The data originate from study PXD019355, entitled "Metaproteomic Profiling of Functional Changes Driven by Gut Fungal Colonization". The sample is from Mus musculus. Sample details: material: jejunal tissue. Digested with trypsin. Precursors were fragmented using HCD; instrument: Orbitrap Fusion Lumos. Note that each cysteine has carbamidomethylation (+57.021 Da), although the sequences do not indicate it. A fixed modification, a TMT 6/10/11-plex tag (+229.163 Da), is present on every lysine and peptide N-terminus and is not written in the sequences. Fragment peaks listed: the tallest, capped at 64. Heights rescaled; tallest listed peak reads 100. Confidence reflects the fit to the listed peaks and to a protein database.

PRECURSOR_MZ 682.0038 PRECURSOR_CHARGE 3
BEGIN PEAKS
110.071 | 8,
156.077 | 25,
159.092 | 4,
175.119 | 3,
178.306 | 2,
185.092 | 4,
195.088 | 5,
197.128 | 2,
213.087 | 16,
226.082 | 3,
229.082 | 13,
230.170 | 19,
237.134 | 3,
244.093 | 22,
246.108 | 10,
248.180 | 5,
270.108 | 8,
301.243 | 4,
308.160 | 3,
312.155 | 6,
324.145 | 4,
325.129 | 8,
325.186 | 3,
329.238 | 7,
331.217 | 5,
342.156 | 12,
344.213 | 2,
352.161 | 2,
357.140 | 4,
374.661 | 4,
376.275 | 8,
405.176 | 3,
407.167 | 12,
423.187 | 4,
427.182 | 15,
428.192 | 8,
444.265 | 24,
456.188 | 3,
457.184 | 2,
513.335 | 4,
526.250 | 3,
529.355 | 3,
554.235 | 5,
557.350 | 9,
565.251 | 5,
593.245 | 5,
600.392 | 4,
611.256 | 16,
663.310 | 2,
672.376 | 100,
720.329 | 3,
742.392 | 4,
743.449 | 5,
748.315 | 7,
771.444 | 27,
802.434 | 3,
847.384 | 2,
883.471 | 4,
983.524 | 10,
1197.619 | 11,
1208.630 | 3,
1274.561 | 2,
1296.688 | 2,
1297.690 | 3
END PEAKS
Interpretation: VDIDVPDVDVHGPDWH
Est. probability: 99%
Molecular formula: C89[13C]4H135N22[15N]O29; Theoretical neutral mass: 2042.9901 Da; Mass error: -0.2 ppm; Explained intensity: 75%; Backbone bonds with an ion: 13 of 15; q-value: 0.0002; Protein: AHNAK nucleoprotein (Ahnak, E9Q616); Organism: Mus musculus; Specificity: one end was not made by the enzyme; Residues whose order the peaks leave open: P6-D7, V8-D9
Matched peaks:
BEGIN PEAKS
110.071 | 8 H immonium,
156.077 | 25 y1+,
159.092 | 4 W immonium,
175.119 | 3 none,
178.306 | 2 none,
185.092 | 4 int(PD-CO),
195.088 | 5 int(HG),
197.128 | 2 int(VP),
213.087 | 16 int(PD),
226.082 | 3 none,
229.082 | 13 none,
230.170 | 19 whole tag,
237.134 | 3 int(VH),
244.093 | 22 none,
246.108 | 10 none,
248.180 | 5 none,
270.108 | 8 int(GPD),
301.243 | 4 a1+,
308.160 | 3 none,
312.155 | 6 int(DVP),
324.145 | 4 y2-H2O+,
325.129 | 8 none,
325.186 | 3 none,
329.238 | 7 b1+,
331.217 | 5 none,
342.156 | 12 y2+,
344.213 | 2 none,
352.161 | 2 int(DVH),
357.140 | 4 none,
374.661 | 4 y6++,
376.275 | 8 none,
405.176 | 3 none,
407.167 | 12 int(HGPD),
423.187 | 4 none,
427.182 | 15 int(DVPD),
428.192 | 8 none,
444.265 | 24 b2+,
456.188 | 3 int(GPDW),
457.184 | 2 y3+,
513.335 | 4 none,
526.250 | 3 int(PDVDV),
529.355 | 3 a3+,
554.235 | 5 y4+,
557.350 | 9 b3+,
565.251 | 5 none,
593.245 | 5 y5-H2O+,
600.392 | 4 none,
611.256 | 16 y5+,
663.310 | 2 int(PDVDVH),
672.376 | 100 b4+,
720.329 | 3 none,
742.392 | 4 none,
743.449 | 5 a5+,
748.315 | 7 y6+,
771.444 | 27 b5+,
802.434 | 3 none,
847.384 | 2 y7+,
883.471 | 4 none,
983.524 | 10 b7+,
1197.619 | 11 b9+,
1208.630 | 3 none,
1274.561 | 2 none,
1296.688 | 2 b10+,
1297.690 | 3 b10+ 13C
END PEAKS